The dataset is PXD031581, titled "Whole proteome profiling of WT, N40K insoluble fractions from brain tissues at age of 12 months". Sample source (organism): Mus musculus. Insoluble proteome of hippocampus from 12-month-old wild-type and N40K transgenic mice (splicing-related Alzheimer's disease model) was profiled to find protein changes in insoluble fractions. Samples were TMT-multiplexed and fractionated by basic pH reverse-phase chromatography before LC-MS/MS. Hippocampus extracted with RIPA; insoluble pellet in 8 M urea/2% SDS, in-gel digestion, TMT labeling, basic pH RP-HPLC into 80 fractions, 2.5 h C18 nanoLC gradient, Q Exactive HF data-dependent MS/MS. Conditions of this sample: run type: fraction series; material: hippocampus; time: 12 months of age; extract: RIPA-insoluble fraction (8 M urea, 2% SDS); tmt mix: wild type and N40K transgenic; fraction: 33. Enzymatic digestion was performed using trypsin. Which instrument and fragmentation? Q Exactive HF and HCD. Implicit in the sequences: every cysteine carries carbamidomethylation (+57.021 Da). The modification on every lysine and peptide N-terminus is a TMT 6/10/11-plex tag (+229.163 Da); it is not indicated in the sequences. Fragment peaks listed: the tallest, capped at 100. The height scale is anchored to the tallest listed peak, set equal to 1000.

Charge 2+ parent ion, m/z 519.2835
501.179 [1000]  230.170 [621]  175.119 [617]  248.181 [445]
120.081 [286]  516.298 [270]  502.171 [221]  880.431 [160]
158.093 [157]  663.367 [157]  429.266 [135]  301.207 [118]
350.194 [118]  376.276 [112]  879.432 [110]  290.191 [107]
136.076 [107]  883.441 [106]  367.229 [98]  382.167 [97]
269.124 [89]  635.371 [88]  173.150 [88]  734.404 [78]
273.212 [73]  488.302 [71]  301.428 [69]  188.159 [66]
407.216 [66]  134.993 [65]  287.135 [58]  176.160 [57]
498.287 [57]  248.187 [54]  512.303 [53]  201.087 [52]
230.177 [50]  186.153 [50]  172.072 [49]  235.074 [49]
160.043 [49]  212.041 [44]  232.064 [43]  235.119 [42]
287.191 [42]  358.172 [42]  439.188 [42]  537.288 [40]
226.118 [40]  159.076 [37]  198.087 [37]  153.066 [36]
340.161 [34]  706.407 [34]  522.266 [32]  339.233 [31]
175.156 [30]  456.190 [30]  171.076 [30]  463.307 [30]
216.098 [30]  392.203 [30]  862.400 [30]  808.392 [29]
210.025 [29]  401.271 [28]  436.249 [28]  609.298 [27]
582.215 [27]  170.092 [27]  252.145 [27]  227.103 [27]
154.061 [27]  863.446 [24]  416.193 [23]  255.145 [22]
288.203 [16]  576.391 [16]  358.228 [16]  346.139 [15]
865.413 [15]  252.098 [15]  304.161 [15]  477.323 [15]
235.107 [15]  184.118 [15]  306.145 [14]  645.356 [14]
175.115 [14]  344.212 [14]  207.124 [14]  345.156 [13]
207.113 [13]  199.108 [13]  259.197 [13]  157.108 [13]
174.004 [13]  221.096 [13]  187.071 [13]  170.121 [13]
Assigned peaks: 175.119 y1; 304.161 y2; 522.266 y4; 609.298 y5; 301.207 b1; 429.266 b2; 516.298 b3; 663.367 b4; 734.404 b5; 863.446 b6; 157.108 y1-H2O; 158.093 y1-NH3; 287.135 y2-NH3; 358.172 y3-NH3; 498.287 b3-H2O; 645.356 b4-H2O; 273.212 a1; 401.271 a2; 488.302 a3; 635.371 a4; 706.407 a5; 306.145 int. SFA; 120.081 immonium F; 230.170 intact tag
Proposed sequence: AQSFAER [99%]
Chemical formula: C42[13C]4H73N12[15N]O14 | Precursor error: +1.9 ppm | Intensity explained: 39% | Protein: Phosphoribosyl pyrophosphate synthase-associated protein 2 (Prpsap2, Q8R574) | Residues: 196-202 | Protein's organism: Mus musculus | Neutral mass: 1036.552 Da